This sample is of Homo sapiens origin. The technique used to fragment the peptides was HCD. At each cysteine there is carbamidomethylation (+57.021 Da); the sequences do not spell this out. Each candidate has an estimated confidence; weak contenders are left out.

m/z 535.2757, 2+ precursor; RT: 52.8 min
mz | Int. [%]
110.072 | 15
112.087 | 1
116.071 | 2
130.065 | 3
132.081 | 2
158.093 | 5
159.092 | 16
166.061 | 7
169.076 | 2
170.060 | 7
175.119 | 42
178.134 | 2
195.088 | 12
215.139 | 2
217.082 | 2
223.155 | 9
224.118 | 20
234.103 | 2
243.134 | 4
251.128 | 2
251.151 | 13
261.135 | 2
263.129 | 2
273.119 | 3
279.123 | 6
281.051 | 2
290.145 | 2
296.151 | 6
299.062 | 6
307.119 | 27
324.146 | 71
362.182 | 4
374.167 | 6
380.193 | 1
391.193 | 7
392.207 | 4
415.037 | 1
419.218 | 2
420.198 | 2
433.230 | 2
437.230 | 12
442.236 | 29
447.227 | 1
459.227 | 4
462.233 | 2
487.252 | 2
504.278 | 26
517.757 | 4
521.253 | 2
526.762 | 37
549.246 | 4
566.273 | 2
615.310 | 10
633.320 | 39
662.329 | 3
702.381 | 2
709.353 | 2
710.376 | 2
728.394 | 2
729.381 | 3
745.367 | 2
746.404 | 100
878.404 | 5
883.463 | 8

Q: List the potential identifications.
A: WHLEITDR (confidence 99%)

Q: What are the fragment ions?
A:
- y6, 746.40
- b2, 324.15
- y1, 175.12
- y5, 633.32
- precursor-NH3++, 526.76
- y7++, 442.24
- y4, 504.28
- immonium W, 159.09
- immonium H, 110.07
- internal HL, 251.15
- b3, 437.23
- y5-H2O, 615.31
- internal HL-CO, 223.16
- y7, 883.46
- y3, 391.19
- a2, 296.15
- y3-NH3, 374.17
- y1-NH3, 158.09
- internal LE, 243.13
- internal HLE-H2O, 362.18
- y2-NH3, 273.12
- y6-NH3, 729.38
- b3-H2O, 419.22
- internal IT, 215.14
- y4-NH3, 487.25
- y2, 290.15
- y7-H2O++, 433.23
- y6-H2O, 728.39
- internal TD, 217.08
- b4, 566.27
- internal HLE, 380.19
- immonium R-NH3, 112.09

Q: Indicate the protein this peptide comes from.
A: Serine/threonine-protein phosphatase 2A 55 kDa regulatory subunit B alpha isoform (PPP2R2A, P63151), residues 203 to 210; the same sequence is also encoded elsewhere (other genes: 1).